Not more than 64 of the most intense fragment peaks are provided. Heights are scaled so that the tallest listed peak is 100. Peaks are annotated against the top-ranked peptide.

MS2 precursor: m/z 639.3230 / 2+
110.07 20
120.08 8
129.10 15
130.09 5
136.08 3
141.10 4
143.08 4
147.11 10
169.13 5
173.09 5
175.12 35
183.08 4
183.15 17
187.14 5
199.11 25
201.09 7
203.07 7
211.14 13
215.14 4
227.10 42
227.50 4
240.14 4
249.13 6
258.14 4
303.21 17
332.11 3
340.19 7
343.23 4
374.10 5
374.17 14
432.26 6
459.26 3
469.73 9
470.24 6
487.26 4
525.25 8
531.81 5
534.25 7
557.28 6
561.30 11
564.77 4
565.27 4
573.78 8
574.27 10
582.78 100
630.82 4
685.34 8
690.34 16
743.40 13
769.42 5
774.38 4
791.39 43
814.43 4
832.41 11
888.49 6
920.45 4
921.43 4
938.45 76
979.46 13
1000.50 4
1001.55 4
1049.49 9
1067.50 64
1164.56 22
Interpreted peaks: y1 +R 175.12, y2 +K 303.21, y3 +E 432.26, y4 +E 561.30, y5 +E 690.34, y6 +T 791.39, y7 +F 938.45, y7++ 469.73, y8 +E 1067.50, y8++ 534.25, y9 +P 1164.56, y9++ 582.78, b2 +LP 211.14, b3 +E 340.19, b4 +F 487.26, y7-H2O 920.45, y7-NH3 921.43, y8-H2O 1049.49, y8-H2O++ 525.25, y9-H2O++ 573.78, y9-NH3++ 574.27, a2 183.15, a4 459.26, int(PE-CO) 199.11, int(PE) 227.10, int(EK-H2O) 240.14, int(EK) 258.14, int(PEF) 374.17, imm F 120.08
Proposed sequence: LPEFTEEEKR [99%]
Calculated monoisotopic mass: 1276.6299 Da
Explained intensity: 73%
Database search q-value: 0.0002
Organism: Bos taurus
Measured neutral mass: 1276.631 Da

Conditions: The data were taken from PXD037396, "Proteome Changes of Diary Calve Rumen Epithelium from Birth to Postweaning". Sample source (organism): Bos taurus. Conditions of this sample: strain: Holstein; material: rumen epithelium. Digestion protease: trypsin. Fragmentation was carried out by HCD, with Q Exactive HF as the instrument.